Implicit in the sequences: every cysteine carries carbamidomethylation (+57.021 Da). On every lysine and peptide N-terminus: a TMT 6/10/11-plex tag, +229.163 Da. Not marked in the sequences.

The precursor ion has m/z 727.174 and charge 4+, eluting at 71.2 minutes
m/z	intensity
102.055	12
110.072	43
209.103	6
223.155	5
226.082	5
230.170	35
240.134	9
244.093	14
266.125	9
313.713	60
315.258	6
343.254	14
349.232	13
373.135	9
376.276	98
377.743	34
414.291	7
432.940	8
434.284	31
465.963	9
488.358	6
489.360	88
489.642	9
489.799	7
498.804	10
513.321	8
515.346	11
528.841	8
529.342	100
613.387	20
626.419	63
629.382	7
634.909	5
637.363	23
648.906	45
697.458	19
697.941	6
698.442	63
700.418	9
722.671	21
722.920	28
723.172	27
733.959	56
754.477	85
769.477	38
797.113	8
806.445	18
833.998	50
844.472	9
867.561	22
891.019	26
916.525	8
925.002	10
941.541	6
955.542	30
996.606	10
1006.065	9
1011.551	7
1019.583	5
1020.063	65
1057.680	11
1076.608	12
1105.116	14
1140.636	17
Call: LASQAKPAAVAAENEEIGAHIK, very high, 99%
Chemical formula: C120[13C]12H220N31[15N]3O38; Monoisotopic mass: 2904.6641 Da; Matched intensity: 91%; Backbone bonds with an ion: 19 of 21; Protein: Talin-1 (Tln1, P26039); Position in protein: 1896-1917; Species: Mus musculus; Measured neutral mass: 2904.667 Da; Residues whose order the peaks leave open: S3-Q4, P7-A8
Assignments: 529.342 is b6^2, 376.276 is y1, 489.360 is y2, 754.477 is y5, 1020.063 is b16^2, 698.442 is b10^2, 626.419 is y3, 313.713 is y3^2, 733.959 is b11^2, 833.998 is b13^2, 648.906 is b9^2, 110.072 is imm H, 769.477 is b12^2, 230.170 is intact tag, 377.743 is y5^2, 434.284 is y6^2, 955.542 is b15^2, 722.920 is p-17^4, 723.172 is p-17^4 iso1, 891.019 is b14^2, 867.561 is y6, 722.671 is p-18^4, 613.387 is b8^2, 697.458 is y4, 806.445 is b20^3, 1140.636 is b19^2, 1105.116 is b18^2, 244.093 is int. EN, 343.254 is b1, 349.232 is y4^2, 1076.608 is b17^2, 102.055 is imm E, 1057.680 is b6, 498.804 is y7^2, 925.002 is y16^2, 996.606 is y7, 373.135 is int. ENE, 266.125 is int. GAH, 700.418 is b5, 240.134 is int. PAA, 629.382 is b4, 414.291 is b2, 1011.551 is b16-17^2, 489.799 is y7-18^2, 209.103 is int. AH, 315.258 is a1, 226.082 is int. EN-18

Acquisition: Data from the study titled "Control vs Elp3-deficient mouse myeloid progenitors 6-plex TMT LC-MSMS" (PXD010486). Origin (species): Mus musculus. Protein digestion was performed with trypsin. Instrument = Q Exactive.